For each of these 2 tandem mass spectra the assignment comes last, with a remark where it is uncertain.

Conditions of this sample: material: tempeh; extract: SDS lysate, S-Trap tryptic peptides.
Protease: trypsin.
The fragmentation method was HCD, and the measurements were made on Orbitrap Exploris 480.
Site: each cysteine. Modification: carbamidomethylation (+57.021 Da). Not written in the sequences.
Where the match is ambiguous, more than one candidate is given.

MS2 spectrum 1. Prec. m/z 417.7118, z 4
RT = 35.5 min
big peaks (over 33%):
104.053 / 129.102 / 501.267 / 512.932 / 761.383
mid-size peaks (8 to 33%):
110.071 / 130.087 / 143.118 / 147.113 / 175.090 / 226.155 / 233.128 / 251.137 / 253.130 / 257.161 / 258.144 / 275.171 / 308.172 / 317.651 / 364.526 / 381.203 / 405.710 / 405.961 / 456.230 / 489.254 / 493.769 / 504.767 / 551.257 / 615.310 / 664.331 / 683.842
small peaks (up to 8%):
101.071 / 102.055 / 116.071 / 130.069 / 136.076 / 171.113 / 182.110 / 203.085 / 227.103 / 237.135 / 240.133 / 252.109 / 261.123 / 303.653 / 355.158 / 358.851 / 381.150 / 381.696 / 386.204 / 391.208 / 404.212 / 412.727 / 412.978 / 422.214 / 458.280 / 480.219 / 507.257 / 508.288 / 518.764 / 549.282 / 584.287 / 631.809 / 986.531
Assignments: y1 147.11, y4 501.27, y4^2+ 251.14, y5 664.33, y6 761.38, y8 986.53, y8^2+ 493.77, y10^2+ 615.31, y11^2+ 683.84, y11^3+ 456.23, y12^3+ 489.25, y13^3+ 512.93, b2 203.09, b10^2+ 584.29, y1-H2O 129.10, y1-NH3 130.09, y2-H2O 226.16, y9-H2O^2+ 549.28, a2 175.09, AV-CO internal 143.12, AV internal 171.11, EP internal 227.10, PY-CO internal 233.13, VH internal 237.14, HN internal 252.11, PY internal 261.12, AVH internal 308.17, HNE internal 381.15, AVHN internal 422.21, VHNE internal 480.22, imm. Q 101.07, imm. E 102.06, imm. M 104.05, imm. H 110.07, imm. Y 136.08
ID: MAVHNEPKPYQEPK
Match probability: 0.75
Other contenders: none

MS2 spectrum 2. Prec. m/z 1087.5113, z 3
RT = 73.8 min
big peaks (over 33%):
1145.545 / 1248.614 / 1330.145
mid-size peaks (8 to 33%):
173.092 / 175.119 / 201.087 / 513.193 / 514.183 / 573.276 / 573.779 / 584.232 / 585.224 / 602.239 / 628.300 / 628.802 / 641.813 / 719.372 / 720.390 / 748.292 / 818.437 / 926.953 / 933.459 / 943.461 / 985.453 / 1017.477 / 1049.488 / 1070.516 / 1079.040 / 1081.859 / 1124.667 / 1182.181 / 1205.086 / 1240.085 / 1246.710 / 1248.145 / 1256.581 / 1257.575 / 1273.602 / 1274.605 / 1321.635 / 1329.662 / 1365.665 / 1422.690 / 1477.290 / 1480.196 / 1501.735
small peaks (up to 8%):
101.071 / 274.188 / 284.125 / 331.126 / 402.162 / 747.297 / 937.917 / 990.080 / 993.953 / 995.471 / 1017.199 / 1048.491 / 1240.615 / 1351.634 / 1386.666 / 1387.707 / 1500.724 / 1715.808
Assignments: y1 175.12, y2 274.19, y7 719.37, y8 818.44, y9 933.46, y10 1048.49, y11 1145.55, y11^2+ 573.28, y12 1273.60, y13 1386.67, y14 1501.74, y16 1715.81, y17^2+ 926.95, y22^2+ 1205.09, y23^2+ 1248.61, y24^2+ 1330.15, y25^2+ 1365.67, y26^2+ 1422.69, y27^2+ 1480.20, b2 201.09, b6 602.24, b17^2+ 937.92, y12-NH3 1256.58, y12-H2O^2+ 628.30, y12-NH3^2+ 628.80, y23-NH3^2+ 1240.09, y24-NH3^2+ 1321.64, b3-H2O 284.13, b5-H2O 513.19, b5-NH3 514.18, b6-H2O 584.23, b6-NH3 585.22, b7-H2O 747.30, b7-NH3 748.29, b18-H2O^2+ 985.45, b19-H2O^2+ 1049.49, a2 173.09, TN[Deamidated]N internal 331.13, ATN[Deamidated]N internal 402.16, imm. Q 101.07, y11^2+ isotope 573.78, y12-NH3 isotope 1257.58, y12 isotope 1274.61
ID: EATN[Deamidated]NAYSNTEVIHDVN[Deamidated]IQPDDVSATGEVR
Match probability: 0.60
Other contenders: EATNN[Deamidated]AYSNTEVIHDVN[Deamidated]IQPDDVSATGEVR - 0.10; EATN[Deamidated]NAYSNTEVIHDVNIQ[Deamidated]PDDVSATGEVR - 0.05; EATN[Deamidated]NAYSN[Deamidated]TEVIHDVNIQPDDVSATGEVR - 0.05